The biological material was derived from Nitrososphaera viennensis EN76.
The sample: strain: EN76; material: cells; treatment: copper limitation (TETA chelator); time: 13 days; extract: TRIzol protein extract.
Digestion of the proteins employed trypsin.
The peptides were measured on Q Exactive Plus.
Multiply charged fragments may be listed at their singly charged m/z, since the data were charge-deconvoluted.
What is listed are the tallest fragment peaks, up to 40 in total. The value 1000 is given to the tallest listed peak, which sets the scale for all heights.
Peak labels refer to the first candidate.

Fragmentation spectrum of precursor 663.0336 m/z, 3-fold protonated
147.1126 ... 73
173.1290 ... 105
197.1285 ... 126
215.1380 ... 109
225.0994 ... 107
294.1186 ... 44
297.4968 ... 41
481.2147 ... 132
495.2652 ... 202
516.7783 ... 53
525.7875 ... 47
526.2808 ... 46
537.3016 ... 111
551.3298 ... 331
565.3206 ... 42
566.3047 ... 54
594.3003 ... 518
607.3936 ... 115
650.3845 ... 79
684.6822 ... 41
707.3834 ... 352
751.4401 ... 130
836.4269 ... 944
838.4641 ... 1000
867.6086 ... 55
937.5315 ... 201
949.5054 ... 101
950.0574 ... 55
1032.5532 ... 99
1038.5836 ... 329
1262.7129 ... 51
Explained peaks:
- 147.11: y1
- 537.30: y4
- 650.38: y5
- 751.44: y6
- 838.46: y7
- 937.53: y8
- 1038.58: y9
- 225.10: b2
- 481.21: b4
- 594.30: b5
- 707.38: b6
- 836.43: b7
- 949.51: b8
- 525.79: b9^2
- 1262.71: y11-18
- 1032.55: b9-18
- 516.78: b9-18^2
- 566.30: b10-18^2
- 197.13: internal-IT-18
- 215.14: internal-IT
Possible peptides:
#1 SHQQLLEITVSTINYLK - 0.99
Modified residues: none; Theoretical neutral mass: 1986.0786 Da; Mass error: +0.2 ppm; Explained intensity: 81%; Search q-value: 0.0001; Residues the ladder does not order: S1-H2, N14-L16